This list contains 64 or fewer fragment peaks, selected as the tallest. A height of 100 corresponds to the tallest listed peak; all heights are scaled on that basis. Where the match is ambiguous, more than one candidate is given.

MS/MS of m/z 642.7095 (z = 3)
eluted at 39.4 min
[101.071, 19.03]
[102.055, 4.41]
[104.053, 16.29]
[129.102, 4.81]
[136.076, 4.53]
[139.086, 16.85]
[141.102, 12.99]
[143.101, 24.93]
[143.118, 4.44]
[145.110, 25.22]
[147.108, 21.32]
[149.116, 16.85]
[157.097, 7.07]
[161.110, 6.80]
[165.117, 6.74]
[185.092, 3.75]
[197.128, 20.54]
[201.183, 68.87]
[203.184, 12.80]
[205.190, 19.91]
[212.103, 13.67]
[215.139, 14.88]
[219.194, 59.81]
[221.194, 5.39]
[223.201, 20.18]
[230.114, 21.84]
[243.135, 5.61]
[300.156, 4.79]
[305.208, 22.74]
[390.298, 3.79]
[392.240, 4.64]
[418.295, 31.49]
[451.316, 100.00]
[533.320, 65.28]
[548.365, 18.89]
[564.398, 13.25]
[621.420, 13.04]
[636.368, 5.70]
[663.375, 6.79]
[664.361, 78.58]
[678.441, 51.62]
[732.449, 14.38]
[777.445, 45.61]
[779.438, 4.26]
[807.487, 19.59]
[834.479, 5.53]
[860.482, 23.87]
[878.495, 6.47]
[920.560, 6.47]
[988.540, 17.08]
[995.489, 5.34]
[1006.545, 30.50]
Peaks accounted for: {"101.071": "imm Q", "102.055": "imm E", "104.053": "imm M", "197.128": "int LT-H2O", "212.103": "int TQ-H2O", "215.139": "int LT", "230.114": "int TQ", "243.135": "int LE", "300.156": "int LEG", "390.298": "a1+", "418.295": "b1+", "451.316": "y1+", "533.320": "b2+", "564.398": "y2+", "621.420": "y3+", "636.368": "a3+", "664.361": "b3+", "678.441": "y4+", "777.445": "b4+", "807.487": "y5+", "860.482": "b5-H2O+", "878.495": "b5+", "920.560": "y6+", "988.540": "b6-H2O+", "1006.545": "b6+"}
Sequence: [+304.2054]-LDMLTQLEGGLK[+304.2054] (99%)
Share of listed intensity explained: 60% | Bond coverage: 11 of 11 | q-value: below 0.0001 | Stretches of unproven order: none

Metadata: Origin (species): Acanthochromis polyacanthus. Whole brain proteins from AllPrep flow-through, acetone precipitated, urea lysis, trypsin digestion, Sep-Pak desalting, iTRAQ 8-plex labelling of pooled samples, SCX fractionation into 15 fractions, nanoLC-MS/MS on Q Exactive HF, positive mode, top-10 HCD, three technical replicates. Recorded for this sample: material: whole brain; time: juvenile, 5 weeks old; extract: protein, tryptic peptides, SCX fractionated; mixed channels: control and elevated CO2 (short-term, long-term, inter-generational) for sensitive and tolerant parental phenotypes. For digestion, trypsin was used. Mass spectrometer used: Q Exactive HF.